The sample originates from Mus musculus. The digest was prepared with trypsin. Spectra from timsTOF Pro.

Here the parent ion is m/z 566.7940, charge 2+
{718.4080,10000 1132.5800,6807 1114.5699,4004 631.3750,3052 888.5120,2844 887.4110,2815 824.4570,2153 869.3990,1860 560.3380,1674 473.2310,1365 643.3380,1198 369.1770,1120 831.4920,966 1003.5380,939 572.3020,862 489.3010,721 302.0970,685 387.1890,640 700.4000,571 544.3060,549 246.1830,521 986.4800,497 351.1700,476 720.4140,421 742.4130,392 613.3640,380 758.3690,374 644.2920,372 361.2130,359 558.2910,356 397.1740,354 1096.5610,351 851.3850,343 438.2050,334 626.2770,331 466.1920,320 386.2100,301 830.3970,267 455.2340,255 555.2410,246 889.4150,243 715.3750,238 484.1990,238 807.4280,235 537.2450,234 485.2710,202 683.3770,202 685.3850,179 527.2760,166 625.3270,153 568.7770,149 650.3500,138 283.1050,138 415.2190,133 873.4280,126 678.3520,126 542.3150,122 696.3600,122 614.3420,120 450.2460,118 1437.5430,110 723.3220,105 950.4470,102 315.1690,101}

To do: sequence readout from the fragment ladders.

The 2+ precursor at m/z 566.7940 corresponds to a neutral mass of 1131.573 Da.

The y series is read from the C-terminus and starts from water plus a proton (19.018):
y2 246.1830: +227.1652 = possibly K + V (order not shown)
y3 361.2130: +115.0300 = D
y4 489.3010: +128.0880 = K
y5 560.3380: +71.0370 = A
y6 631.3750: +71.0370 = A
y7 718.4080: +87.0330 = S
y8 831.4920: +113.0840 = L/I
y9 888.5120: +57.0200 = G
y10 1003.5380: +115.0260 = D
Going from the last y ion to the whole peptide (MH+): 129.04 = E

b ions: N-terminus first, starting mass one proton (1.007):
b 302.0970: +301.0897 = possibly D + W (order not shown)
b 644.2920: +342.1950 = possibly R + W (order not shown)
b 887.4110: +243.1190 = possibly D + K, or G + W, or R + S (order not shown)
b 986.4800: +99.0690 = V
Final b -> MH+ less water: 128.09 = K

Matched to EDGISAAKDVK, 1131.577 Da calc. Note that the steps do not separate L from I.

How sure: firm
Interpreted peaks: 718.4080 y7, 1132.5800 precursor, 631.3750 y6, 888.5120 y9, 887.4110 b9, 869.3990 b9-H2O, 560.3380 y5, 831.4920 y8, 1003.5380 y10, 489.3010 y4, 302.0970 b3, 700.4000 y7-H2O, 246.1830 y2, 986.4800 b10, 613.3640 y6-H2O, 644.2920 b7, 361.2130 y3, 397.1740 b4-H2O, 626.2770 b7-H2O, 555.2410 b6-H2O, 484.1990 b5-H2O, 614.3420 y6-NH3